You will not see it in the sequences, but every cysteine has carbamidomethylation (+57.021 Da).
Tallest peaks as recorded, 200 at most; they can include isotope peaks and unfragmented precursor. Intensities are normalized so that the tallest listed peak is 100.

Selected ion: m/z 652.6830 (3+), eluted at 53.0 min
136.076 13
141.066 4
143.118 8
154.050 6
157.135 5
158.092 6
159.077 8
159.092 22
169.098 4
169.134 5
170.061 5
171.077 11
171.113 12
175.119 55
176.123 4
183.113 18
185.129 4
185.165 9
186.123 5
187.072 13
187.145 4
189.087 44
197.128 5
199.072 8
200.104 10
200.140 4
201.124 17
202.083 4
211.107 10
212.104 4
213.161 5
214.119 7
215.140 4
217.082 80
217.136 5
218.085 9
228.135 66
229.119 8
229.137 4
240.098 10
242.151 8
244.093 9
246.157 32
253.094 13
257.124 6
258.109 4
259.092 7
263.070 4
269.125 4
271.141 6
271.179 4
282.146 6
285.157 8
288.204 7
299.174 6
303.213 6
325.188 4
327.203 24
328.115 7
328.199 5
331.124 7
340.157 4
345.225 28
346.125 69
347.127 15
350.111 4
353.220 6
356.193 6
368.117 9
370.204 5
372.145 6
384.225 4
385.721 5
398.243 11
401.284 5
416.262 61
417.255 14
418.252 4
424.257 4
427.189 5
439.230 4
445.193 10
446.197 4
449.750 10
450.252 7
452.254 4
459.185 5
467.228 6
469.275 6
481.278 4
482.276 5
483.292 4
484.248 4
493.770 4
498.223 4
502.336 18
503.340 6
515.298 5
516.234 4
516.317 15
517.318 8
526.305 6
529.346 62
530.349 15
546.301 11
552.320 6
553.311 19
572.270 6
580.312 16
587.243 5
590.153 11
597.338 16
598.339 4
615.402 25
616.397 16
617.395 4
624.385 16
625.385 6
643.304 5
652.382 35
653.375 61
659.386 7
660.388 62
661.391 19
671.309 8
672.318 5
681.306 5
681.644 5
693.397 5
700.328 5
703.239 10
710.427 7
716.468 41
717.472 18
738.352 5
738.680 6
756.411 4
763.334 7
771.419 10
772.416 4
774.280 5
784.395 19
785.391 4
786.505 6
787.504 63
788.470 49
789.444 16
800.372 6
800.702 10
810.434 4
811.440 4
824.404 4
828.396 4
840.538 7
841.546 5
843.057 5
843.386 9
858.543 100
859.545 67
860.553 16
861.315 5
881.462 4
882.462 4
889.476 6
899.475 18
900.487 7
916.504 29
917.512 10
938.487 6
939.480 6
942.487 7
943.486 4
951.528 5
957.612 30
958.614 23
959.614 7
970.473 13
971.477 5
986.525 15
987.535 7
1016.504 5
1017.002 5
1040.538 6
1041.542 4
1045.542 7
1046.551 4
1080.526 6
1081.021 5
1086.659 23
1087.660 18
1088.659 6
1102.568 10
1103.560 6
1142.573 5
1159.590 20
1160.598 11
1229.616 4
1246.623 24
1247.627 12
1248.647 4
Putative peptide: LNVAAGALSGGEQQMLAVAR
Match confidence: very strong, 99%
Competing matches: -
Modifications: none
Elemental formula: C82H142N26O27S
Precursor error: +0.7 ppm
Intensity explained: 31%
Backbone bonds with an ion: 16 of 19
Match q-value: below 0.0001
Source protein: ABC transport protein, ATP-binding component (FRAAL3531, Q0RJY6)
Protein positions: 140-159
Organism: Frankia alni
Measured neutral mass: 1955.027 Da
Assignments:
- y(1)-17, 158.09
- y(1), 175.12
- y(1) isotope, 176.12
- int. AAG, 200.10
- a(2), 200.14
- int. SGG, 202.08
- b(2)-17, 211.11
- b(2), 228.14
- b(2) isotope, 229.14
- int. VAA, 242.15
- int. GGE, 244.09
- y(2), 246.16
- int. AAGA, 271.14
- int. NVA, 285.16
- int. VAAG, 299.17
- b(3), 327.20
- y(3)-17, 328.20
- int. SGGE, 331.12
- y(3), 345.23
- int. NVAA, 356.19
- b(4), 398.24
- y(4), 416.26
- b(5)-17, 452.25
- b(5), 469.28
- y(5), 529.35
- y(5) isotope, 530.35
- b(7)-17, 580.31
- b(7), 597.34
- b(7) isotope, 598.34
- y(6), 660.39
- y(6) isotope, 661.39
- b(8)-17, 693.40
- b(8), 710.43
- y(7)-17, 771.42
- y(7)-17 isotope, 772.42
- y(8)-17, 899.48
- y(8), 916.50
- y(8) isotope, 917.51
- b(12), 1040.54
- b(12) isotope, 1041.54
- y(9), 1045.54
- y(9) isotope, 1046.55
- y(10), 1102.57
- y(11)-17, 1142.57
- y(11), 1159.59
- y(11) isotope, 1160.60
- y(12), 1246.62
- y(12) isotope, 1247.63

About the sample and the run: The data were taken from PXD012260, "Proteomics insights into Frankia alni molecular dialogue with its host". Sample species: Frankia alni ACN14a. Sample conditions: strain: ACN14a. The protease here was trypsin. Spectra were acquired on Q Exactive.